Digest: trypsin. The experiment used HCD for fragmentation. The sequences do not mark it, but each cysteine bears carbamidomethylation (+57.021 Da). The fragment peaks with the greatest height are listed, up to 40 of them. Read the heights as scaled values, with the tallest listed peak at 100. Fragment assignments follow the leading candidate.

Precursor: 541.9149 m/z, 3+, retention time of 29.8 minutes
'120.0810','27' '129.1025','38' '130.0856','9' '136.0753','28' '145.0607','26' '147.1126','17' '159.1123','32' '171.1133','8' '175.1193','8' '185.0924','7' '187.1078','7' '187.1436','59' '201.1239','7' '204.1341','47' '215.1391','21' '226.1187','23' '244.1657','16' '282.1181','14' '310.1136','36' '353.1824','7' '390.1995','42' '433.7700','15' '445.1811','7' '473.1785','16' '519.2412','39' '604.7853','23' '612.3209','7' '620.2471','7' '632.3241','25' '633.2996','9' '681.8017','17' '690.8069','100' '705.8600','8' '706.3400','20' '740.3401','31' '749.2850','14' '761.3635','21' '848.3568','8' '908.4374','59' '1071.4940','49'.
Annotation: 120.0810 -> F immonium, 129.1025 -> y1-H2O, 130.0856 -> y1-NH3, 136.0753 -> Y immonium, 145.0607 -> b2, 147.1126 -> y1, 187.1078 -> y2-NH3, 204.1341 -> y2, 226.1187 -> b3-H2O, 310.1136 -> internal-N[Deamidated]GH, 390.1995 -> y4, 473.1785 -> internal-N[Deamidated]GHY, 519.2412 -> y5, 604.7853 -> y10++, 632.3241 -> y6, 633.2996 -> y11++, 681.8017 -> y12-H2O++, 690.8069 -> y12++, 740.3401 -> y13++, 761.3635 -> y7, 908.4374 -> y8, 1071.4940 -> y9
Hits:
1. GSVN[Deamidated]GHYFEIEGEGK (0.98)
Calculated mass: 1622.7213 Da
Cleavages seen: 12 of 14
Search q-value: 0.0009
Observed mass: 1622.723 Da
Residues whose order the peaks leave open: G1-S2, G12-E13